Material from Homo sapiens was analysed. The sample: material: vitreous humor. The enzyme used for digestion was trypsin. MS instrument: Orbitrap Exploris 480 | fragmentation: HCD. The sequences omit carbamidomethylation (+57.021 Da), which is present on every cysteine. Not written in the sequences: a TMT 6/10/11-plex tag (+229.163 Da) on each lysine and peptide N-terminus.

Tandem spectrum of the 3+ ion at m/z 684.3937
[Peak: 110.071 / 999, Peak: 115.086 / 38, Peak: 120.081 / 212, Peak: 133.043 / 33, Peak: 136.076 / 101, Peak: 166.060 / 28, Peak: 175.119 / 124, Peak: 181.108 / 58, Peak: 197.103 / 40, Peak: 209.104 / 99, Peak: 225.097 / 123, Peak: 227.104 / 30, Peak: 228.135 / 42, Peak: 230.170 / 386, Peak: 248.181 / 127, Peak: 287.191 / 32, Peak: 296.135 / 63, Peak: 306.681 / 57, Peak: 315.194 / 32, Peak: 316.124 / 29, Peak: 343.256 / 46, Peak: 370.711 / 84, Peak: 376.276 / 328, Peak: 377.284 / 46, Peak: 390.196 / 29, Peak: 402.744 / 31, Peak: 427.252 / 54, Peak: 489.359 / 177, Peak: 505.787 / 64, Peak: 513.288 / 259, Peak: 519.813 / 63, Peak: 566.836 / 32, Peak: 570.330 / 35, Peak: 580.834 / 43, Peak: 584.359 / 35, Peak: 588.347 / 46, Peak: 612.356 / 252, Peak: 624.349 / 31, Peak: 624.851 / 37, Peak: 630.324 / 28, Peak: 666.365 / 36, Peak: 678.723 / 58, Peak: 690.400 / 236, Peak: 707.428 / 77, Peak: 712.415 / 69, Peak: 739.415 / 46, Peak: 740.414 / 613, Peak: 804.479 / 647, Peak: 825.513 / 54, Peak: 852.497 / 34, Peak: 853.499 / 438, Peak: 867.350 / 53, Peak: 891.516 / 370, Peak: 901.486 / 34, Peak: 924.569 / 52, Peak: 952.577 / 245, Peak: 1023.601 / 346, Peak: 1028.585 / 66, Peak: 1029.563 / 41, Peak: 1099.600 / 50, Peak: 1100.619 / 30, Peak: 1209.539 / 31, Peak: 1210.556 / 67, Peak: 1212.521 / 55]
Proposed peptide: GPEVQLVAHSPW(diox)LK
Confidence in the match: strong
Elemental formula: C89[13C]8H153N21[15N]2O25 | Theoretical neutral mass: 2050.1617 Da | Explained intensity: 78% | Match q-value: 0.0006 | Precursor neutral mass: 2050.159 Da | Order not fixed by the main ion series: P2-E3
Interpreted peaks:
[Peak: 110.071 / 999 immonium H, Peak: 115.086 / 38 n/a, Peak: 120.081 / 212 n/a, Peak: 133.043 / 33 n/a, Peak: 136.076 / 101 n/a, Peak: 166.060 / 28 n/a, Peak: 175.119 / 124 n/a, Peak: 181.108 / 58 AH-CO internal, Peak: 197.103 / 40 HS-CO internal, Peak: 209.104 / 99 AH internal, Peak: 225.097 / 123 HS internal, Peak: 227.104 / 30 PE internal, Peak: 228.135 / 42 VQ internal, Peak: 230.170 / 386 whole tag, Peak: 248.181 / 127 n/a, Peak: 287.191 / 32 b1, Peak: 296.135 / 63 AHS internal, Peak: 306.681 / 57 n/a, Peak: 315.194 / 32 n/a, Peak: 316.124 / 29 n/a, Peak: 343.256 / 46 n/a, Peak: 370.711 / 84 n/a, Peak: 376.276 / 328 y1, Peak: 377.284 / 46 n/a, Peak: 390.196 / 29 n/a, Peak: 402.744 / 31 y4 2+, Peak: 427.252 / 54 n/a, Peak: 489.359 / 177 y2, Peak: 505.787 / 64 y6-H2O 2+, Peak: 513.288 / 259 b3, Peak: 519.813 / 63 n/a, Peak: 566.836 / 32 n/a, Peak: 570.330 / 35 n/a, Peak: 580.834 / 43 b9 2+, Peak: 584.359 / 35 a4, Peak: 588.347 / 46 n/a, Peak: 612.356 / 252 b4, Peak: 624.349 / 31 b10 2+, Peak: 624.851 / 37 b10 2+ iso1, Peak: 630.324 / 28 n/a, Peak: 666.365 / 36 n/a, Peak: 678.723 / 58 p-NH3 3+, Peak: 690.400 / 236 y3-NH3, Peak: 707.428 / 77 y3, Peak: 712.415 / 69 a5, Peak: 739.415 / 46 n/a, Peak: 740.414 / 613 b5, Peak: 804.479 / 647 y4, Peak: 825.513 / 54 n/a, Peak: 852.497 / 34 n/a, Peak: 853.499 / 438 b6, Peak: 867.350 / 53 n/a, Peak: 891.516 / 370 y5, Peak: 901.486 / 34 n/a, Peak: 924.569 / 52 a7, Peak: 952.577 / 245 b7, Peak: 1023.601 / 346 b8, Peak: 1028.585 / 66 n/a, Peak: 1029.563 / 41 n/a, Peak: 1099.600 / 50 y7, Peak: 1100.619 / 30 n/a, Peak: 1209.539 / 31 n/a, Peak: 1210.556 / 67 n/a, Peak: 1212.521 / 55 n/a]